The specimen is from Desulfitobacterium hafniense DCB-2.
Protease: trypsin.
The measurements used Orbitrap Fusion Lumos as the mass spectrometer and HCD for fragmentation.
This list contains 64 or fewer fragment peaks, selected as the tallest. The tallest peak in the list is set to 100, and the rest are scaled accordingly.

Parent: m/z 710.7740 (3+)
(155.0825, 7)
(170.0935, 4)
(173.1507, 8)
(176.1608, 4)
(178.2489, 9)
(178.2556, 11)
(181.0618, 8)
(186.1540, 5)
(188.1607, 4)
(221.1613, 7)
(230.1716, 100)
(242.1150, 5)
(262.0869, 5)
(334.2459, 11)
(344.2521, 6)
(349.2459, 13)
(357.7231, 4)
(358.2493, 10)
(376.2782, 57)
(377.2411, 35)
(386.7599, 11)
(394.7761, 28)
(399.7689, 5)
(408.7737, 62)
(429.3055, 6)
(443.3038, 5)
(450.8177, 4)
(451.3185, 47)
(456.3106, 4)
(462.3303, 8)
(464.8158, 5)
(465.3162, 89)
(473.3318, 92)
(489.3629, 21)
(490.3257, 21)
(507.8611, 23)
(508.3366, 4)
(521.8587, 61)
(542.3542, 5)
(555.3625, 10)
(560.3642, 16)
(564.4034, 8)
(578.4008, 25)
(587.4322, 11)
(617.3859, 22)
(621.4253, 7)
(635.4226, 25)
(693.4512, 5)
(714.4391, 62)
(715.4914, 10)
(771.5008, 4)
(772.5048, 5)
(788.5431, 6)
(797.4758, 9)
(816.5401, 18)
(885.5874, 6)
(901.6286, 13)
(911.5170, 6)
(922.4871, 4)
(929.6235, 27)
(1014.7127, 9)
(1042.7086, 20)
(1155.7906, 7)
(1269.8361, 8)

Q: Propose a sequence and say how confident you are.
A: [TMT6plex]-K[TMT6plex]QTLIINM[Oxidation]PGSPK[TMT6plex]
Certainty: 99%

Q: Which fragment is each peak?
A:
m/z 155.0825: int(PG)
m/z 230.1716: tag ion
m/z 242.1150: int(PGS)
m/z 262.0869: int(NM[Oxidation])
m/z 349.2459: b2-H2O++
m/z 357.7231: y5++
m/z 358.2493: b2++
m/z 376.2782: y1
m/z 399.7689: b3-H2O++
m/z 408.7737: b3++
m/z 465.3162: b4++
m/z 473.3318: y2
m/z 521.8587: b5++
m/z 542.3542: y3-H2O
m/z 560.3642: y3
m/z 578.4008: b6++
m/z 587.4322: b1
m/z 617.3859: y4
m/z 635.4226: b7++
m/z 714.4391: y5
m/z 715.4914: b2
m/z 788.5431: a3
m/z 797.4758: y6-CH4SO
m/z 816.5401: b3
m/z 901.6286: a4
m/z 911.5170: y7-CH4SO
m/z 929.6235: b4
m/z 1014.7127: a5
m/z 1042.7086: b5
m/z 1155.7906: b6
m/z 1269.8361: b7